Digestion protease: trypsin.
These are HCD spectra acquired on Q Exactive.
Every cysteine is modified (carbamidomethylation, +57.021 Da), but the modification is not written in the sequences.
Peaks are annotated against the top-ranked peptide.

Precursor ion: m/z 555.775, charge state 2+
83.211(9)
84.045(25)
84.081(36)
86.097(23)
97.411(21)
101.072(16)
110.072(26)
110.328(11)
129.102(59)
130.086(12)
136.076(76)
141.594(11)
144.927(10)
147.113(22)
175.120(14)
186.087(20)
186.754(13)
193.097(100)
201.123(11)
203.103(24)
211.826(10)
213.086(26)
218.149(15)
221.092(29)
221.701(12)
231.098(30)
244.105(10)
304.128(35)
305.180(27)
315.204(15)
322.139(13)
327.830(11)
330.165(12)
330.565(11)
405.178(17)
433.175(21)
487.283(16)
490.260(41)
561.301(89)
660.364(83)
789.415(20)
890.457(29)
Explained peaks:
147.113 → y1 +K
218.149 → y2 +A
305.180 → y3 +S
490.260 → y5 +GQ
561.301 → y6 +A
660.364 → y7 +V
789.415 → y8 +E
890.457 → y9 +T
221.092 → b2 +GY
322.139 → b3 +T
129.102 → y1-18
130.086 → y1-17
201.123 → y2-17
304.128 → b3-18
433.175 → b4-18
193.097 → a2
186.087 → internal-GQ
203.103 → internal-TE-28
213.086 → internal-TE-18
231.098 → internal-TE
330.165 → internal-TEV
84.045 → immonium E-18
84.081 → immonium K-17
101.072 → immonium Q
136.076 → immonium Y
Candidate: GYTEVAGQSAK (99%)
PTMs: none
Chemical formula: C47H75N13O18
Bonds covered: 8 of 10
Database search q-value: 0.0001
Order not fixed by the main ion series: G1-Y2, G7-Q8